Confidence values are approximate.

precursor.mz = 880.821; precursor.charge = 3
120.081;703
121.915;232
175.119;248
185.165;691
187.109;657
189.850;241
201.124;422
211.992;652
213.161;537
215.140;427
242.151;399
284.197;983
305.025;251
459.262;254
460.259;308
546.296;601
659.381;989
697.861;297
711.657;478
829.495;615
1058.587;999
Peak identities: 175.119 -> y1 +R | 459.262 -> y4 +GLN | 546.296 -> y5 +S | 659.381 -> y6 +I | 829.495 -> y8 +GI | 1058.587 -> y10 +TQ | 213.161 -> b2 +VI | 284.197 -> b3 +A | 185.165 -> a2 | 201.124 -> internal TV | 242.151 -> internal AIG | 120.081 -> F immonium
Candidate sequences:
#1 VIAIGNPLGQQFSGTVTQGIISGLNR [90%]
Molecular formula: C116H194N34O36
Matched intensity: 68%
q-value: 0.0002
From protein: Serine protease Do-like HtrB (htrB, Q9R9I1)
Organism: Bacillus subtilis
Stretches of unproven order: V1-I2, I4-V16, T17-Q18, G19-I20, G23-N25

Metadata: The sample analysed here came from Bacillus subtilis subsp. subtilis str. 168. Experimental condition: strain: 168. The peptides result from digestion with trypsin. Measurements were performed with Q Exactive as the instrument.